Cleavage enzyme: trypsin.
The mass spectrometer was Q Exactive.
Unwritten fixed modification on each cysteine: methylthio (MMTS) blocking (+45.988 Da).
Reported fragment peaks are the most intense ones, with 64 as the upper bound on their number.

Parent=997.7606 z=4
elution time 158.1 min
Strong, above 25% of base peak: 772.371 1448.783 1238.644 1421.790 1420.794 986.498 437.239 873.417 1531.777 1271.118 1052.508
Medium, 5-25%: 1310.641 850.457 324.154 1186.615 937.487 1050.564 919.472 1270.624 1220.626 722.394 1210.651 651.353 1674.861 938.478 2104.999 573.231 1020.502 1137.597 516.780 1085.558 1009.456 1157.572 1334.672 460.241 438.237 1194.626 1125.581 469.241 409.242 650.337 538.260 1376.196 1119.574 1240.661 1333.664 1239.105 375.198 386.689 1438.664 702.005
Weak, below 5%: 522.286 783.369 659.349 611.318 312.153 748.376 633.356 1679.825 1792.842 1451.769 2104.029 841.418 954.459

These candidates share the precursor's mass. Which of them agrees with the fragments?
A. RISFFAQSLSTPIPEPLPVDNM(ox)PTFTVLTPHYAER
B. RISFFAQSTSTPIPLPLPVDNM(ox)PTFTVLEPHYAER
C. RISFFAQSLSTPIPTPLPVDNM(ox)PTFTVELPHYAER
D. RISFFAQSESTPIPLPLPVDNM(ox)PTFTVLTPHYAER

A, RISFFAQSLSTPIPEPLPVDNM(ox)PTFTVLTPHYAER. Number of matched b and y ions: 27 for A, 10 for B, 14 for C and 22 for D.

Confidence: 99%
Annotated peaks: 312.15 = internal PVD; 324.15 = internal PEP; 375.20 = y3+; 386.69 = y6++; 409.24 = internal TPIP; 437.24 = internal PIPE; 460.24 = b8-H2O++; 469.24 = b8++; 516.78 = b9-H2O++; 522.29 = internal PLPVD; 538.26 = y4+; 573.23 = internal PVDNM(ox); 611.32 = b11-NH3++; 633.36 = b5-H2O+; 651.35 = b5+; 659.35 = b12-H2O++; 702.01 = y18+++; 722.39 = b6+; 772.37 = y6+; 850.46 = b7+; 873.42 = y7+; 919.47 = b8-H2O+; 937.49 = b8+; 954.46 = y16++; 986.50 = y8+; 1020.50 = y18-CH4SO++; 1050.56 = b9+; 1052.51 = y18++; 1085.56 = y9+; 1119.57 = b10-H2O+; 1125.58 = y20-CH4SO++; 1137.60 = b10+; 1157.57 = y20++; 1186.62 = y10+; 1210.65 = a11+; 1220.63 = b11-H2O+; 1238.64 = b11+; 1270.62 = y22++; 1271.12 = y22++ isotope; 1333.66 = y11+; 1420.79 = a13+; 1421.79 = a13+ isotope; 1448.78 = b13+; 1531.78 = y13+; 1674.86 = b15+; 1792.84 = y15+; 2104.03 = y18+